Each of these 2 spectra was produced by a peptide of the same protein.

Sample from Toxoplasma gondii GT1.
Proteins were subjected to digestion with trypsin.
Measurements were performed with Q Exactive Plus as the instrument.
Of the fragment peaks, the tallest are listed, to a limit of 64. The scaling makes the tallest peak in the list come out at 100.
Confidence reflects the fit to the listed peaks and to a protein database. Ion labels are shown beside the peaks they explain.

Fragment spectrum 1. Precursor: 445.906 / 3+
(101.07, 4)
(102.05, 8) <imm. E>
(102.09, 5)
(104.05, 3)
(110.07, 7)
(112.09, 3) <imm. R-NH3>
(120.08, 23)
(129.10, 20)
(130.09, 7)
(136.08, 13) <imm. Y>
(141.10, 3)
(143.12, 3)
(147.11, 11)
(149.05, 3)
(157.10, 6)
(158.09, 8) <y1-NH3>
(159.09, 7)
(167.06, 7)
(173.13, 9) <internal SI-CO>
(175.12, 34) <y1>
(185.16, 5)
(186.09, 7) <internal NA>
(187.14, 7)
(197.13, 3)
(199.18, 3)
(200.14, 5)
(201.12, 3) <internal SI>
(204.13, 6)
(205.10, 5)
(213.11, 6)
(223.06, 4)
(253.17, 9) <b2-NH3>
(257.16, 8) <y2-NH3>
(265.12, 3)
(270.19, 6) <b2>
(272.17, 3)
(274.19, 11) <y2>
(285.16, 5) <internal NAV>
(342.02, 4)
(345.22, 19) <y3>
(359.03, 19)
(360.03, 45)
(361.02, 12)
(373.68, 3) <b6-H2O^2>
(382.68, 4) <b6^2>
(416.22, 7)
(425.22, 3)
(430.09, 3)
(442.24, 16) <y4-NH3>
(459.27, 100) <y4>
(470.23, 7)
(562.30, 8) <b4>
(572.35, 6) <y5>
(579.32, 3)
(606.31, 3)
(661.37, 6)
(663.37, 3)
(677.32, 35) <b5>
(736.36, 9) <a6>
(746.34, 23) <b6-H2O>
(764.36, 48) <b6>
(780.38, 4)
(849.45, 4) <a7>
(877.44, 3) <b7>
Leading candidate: LRYEDSINAVR
Probability: 99%

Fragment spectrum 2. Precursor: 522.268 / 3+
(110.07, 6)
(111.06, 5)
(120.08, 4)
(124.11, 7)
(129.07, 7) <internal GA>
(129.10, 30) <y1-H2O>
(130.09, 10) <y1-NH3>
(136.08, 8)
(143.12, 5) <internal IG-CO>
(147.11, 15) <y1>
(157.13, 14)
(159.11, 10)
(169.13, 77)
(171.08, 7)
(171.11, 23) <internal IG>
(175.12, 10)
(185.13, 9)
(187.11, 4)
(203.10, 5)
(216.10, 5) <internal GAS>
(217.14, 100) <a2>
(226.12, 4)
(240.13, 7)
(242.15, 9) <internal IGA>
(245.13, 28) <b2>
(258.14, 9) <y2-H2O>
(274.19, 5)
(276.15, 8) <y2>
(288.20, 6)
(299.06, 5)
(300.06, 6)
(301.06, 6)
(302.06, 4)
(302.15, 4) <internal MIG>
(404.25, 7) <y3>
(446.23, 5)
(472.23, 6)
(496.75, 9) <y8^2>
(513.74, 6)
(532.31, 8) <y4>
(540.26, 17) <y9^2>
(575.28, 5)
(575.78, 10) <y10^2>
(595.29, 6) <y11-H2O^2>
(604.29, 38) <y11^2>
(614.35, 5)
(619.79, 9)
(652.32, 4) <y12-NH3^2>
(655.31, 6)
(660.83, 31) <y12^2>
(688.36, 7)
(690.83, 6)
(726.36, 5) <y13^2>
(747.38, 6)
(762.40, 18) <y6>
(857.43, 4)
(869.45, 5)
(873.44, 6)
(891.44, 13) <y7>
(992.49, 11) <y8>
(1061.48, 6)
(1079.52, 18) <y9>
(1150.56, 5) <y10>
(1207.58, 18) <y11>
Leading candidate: IMIGASTETEQKEK
Probability: 99%

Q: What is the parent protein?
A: Putative chaperonin cpn60 (TGGT1_240600, S7W6R0).

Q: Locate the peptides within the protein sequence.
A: IMIGASTETEQKEK (472-485), LRYEDSINAVR (487-497).

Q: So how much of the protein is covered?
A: They account for 25 of the protein's 667 residues (4%).